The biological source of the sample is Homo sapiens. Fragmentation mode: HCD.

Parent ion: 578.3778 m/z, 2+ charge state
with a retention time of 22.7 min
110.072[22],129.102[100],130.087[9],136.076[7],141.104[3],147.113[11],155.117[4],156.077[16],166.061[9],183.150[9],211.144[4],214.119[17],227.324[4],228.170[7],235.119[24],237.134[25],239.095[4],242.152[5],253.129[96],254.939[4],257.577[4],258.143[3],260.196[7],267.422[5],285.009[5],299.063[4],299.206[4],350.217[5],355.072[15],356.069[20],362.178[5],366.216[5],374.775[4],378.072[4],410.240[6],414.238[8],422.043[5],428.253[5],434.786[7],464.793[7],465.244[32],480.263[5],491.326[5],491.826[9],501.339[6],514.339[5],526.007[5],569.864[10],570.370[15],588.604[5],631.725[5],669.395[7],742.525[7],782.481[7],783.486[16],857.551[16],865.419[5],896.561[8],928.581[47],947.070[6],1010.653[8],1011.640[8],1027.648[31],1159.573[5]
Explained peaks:
147.113: y1 +K
260.196: y2 +I
501.339: y4 +QL
742.525: y6 +KI
857.551: y7 +D
928.581: y8 +A
464.793: y8²⁺
1027.648: y9 +V
514.339: y9²⁺
228.170: b2 +KV
299.206: b3 +A
414.238: b4 +D
783.486: b7 +KIQ
896.561: b8 +L
129.102: y1-H2O
130.087: y1-NH3
211.144: b2-NH3
569.864: parent-NH3²⁺
428.253: int ADKI
Proposed peptide: KVADKIQLIK
Conf.: 99%
Close rivals: n/a
Modified residues: none
Theoretical neutral mass: 1154.7387 Da
Precursor error: +2.0 ppm
Protein: Phosphoglycerate kinase 2 (PGK2, P07205)
Measured neutral mass: 1154.741 Da
Order not fixed by the main ion series: K5-I6